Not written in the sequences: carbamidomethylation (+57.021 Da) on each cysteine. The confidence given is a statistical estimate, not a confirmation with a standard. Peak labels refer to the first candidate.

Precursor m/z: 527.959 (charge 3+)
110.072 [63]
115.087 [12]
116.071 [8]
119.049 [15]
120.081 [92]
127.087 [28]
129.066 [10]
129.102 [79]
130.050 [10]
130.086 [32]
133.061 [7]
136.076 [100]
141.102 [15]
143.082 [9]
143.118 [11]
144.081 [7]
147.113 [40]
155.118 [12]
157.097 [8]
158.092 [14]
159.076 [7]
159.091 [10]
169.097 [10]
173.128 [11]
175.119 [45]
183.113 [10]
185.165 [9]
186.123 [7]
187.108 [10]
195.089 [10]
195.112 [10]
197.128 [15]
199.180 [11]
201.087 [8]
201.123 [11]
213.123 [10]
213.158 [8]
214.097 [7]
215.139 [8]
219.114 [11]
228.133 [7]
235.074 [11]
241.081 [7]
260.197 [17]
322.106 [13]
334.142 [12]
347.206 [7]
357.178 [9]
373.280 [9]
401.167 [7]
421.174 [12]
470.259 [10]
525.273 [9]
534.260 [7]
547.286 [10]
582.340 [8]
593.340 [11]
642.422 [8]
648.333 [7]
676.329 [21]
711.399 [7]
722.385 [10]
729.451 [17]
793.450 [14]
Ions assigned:
imm F	120.081
y1-H2O	129.102
y1-NH3	130.086
y1	147.113
y2	260.197
internal-SSM[Oxidation]	322.106
internal-SM[Oxidation]V	334.142
b3	347.206
y3	373.280
internal-AAEE	401.167
internal-SSM[Oxidation]V	421.174
b5	547.286
y6-CH4SO	642.422
a6	648.333
b6	676.329
y7-CH4SO	729.451
y7	793.450
Shortlist:
1) KFAAEEISSM[Oxidation]VLIK [99%]
Modified residues: oxidation on M10; Formula: C71H120N16O22S; Monoisotopic mass: 1580.8484 Da; Bonds covered: 7 of 13; Neutral mass: 1580.855 Da; Order not shown by the fragments: K1-A3, A4-E5, S8-V11

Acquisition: Peptides were generated by digestion with trypsin. For these spectra the fragmentation method was HCD.